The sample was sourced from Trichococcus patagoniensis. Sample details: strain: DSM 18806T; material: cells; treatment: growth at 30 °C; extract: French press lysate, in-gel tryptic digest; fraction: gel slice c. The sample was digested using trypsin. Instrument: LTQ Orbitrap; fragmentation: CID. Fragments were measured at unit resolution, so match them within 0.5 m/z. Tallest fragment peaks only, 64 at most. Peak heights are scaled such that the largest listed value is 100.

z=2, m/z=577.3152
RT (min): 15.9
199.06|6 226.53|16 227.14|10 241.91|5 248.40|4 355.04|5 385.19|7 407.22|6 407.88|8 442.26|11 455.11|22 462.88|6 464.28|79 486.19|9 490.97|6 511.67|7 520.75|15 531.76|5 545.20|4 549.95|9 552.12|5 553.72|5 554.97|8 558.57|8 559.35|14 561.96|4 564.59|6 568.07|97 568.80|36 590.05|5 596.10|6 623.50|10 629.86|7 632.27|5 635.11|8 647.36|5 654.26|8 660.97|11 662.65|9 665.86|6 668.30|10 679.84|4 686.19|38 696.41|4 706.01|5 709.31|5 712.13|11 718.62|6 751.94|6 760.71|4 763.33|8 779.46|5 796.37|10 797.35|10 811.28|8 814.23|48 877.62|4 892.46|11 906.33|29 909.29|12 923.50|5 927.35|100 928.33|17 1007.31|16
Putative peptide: LIIQEDGHTK, 0.99
Modified residues: none
Theoretical neutral mass: 1152.6139 Da
Mass error: +1.7 ppm
Share of listed intensity explained: 59%
Bond coverage: 8 of 9
From protein: S1 motif domain-containing protein (C8U37_10754, A0A2T5ILI3)
Location: 274-283
Protein's organism: Trichococcus patagoniensis
Order not fixed by the main ion series: E5-D6
Interpreted peaks:
199.06|6 [a2+] 226.53|16 [?] 227.14|10 [b2+] 241.91|5 [?] 248.40|4 [?] 355.04|5 [?] 385.19|7 [y3+] 407.22|6 [?] 407.88|8 [?] 442.26|11 [y4+] 455.11|22 [y8-H2O++] 462.88|6 [?] 464.28|79 [y8++] 486.19|9 [?] 490.97|6 [?] 511.67|7 [?] 520.75|15 [y9++] 531.76|5 [?] 545.20|4 [?] 549.95|9 [?] 552.12|5 [?] 553.72|5 [?] 554.97|8 [?] 558.57|8 [?] 559.35|14 [?] 561.96|4 [?] 564.59|6 [?] 568.07|97 [parent-H2O++] 568.80|36 [?] 590.05|5 [?] 596.10|6 [?] 623.50|10 [?] 629.86|7 [?] 632.27|5 [?] 635.11|8 [?] 647.36|5 [?] 654.26|8 [?] 660.97|11 [?] 662.65|9 [?] 665.86|6 [?] 668.30|10 [?] 679.84|4 [?] 686.19|38 [y6+] 696.41|4 [?] 706.01|5 [?] 709.31|5 [?] 712.13|11 [b6+] 718.62|6 [?] 751.94|6 [?] 760.71|4 [?] 763.33|8 [?] 779.46|5 [?] 796.37|10 [?] 797.35|10 [?] 811.28|8 [?] 814.23|48 [y7+] 877.62|4 [?] 892.46|11 [?] 906.33|29 [b8+] 909.29|12 [y8-H2O+] 923.50|5 [?] 927.35|100 [y8+] 928.33|17 [y8+ isotope] 1007.31|16 [b9+]